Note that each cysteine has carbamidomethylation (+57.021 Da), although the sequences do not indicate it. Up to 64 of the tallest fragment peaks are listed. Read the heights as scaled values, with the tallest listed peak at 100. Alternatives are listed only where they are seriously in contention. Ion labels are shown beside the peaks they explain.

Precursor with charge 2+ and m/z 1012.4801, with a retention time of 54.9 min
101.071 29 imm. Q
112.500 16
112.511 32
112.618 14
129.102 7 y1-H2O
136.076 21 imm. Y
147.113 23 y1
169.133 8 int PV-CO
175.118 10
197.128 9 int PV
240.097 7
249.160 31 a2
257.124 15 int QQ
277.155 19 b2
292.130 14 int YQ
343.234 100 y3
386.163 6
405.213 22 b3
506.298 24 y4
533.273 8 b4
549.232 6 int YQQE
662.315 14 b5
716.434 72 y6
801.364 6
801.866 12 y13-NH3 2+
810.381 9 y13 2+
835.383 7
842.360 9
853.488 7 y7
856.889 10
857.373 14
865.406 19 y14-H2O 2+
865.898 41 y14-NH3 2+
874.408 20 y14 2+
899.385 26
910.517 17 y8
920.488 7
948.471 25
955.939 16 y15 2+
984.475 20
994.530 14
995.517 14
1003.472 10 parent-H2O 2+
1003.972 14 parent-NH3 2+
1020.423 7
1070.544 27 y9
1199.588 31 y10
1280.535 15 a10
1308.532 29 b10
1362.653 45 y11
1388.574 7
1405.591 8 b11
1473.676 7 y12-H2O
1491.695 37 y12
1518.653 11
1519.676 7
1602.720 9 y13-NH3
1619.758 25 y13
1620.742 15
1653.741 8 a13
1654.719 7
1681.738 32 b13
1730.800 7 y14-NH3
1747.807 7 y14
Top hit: IYQQEYECGHPLYPVK
Estimated probability: 0.99
Modifications: only the fixed ones
Theoretical neutral mass: 2022.9509 Da
Precursor mass error: -2.6 ppm
Protein match: DNA gyrase subunit B (gyrB, A0A139KTQ8)
Position in protein: 147-162
Neutral mass: 2022.946 Da
Residues whose order the peaks leave open: P14-V15

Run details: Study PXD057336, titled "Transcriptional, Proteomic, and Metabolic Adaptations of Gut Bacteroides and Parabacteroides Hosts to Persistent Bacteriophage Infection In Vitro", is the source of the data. Enzymatic digestion was performed using trypsin. Instrument used: Orbitrap Exploris 480. Fragmentation used: HCD.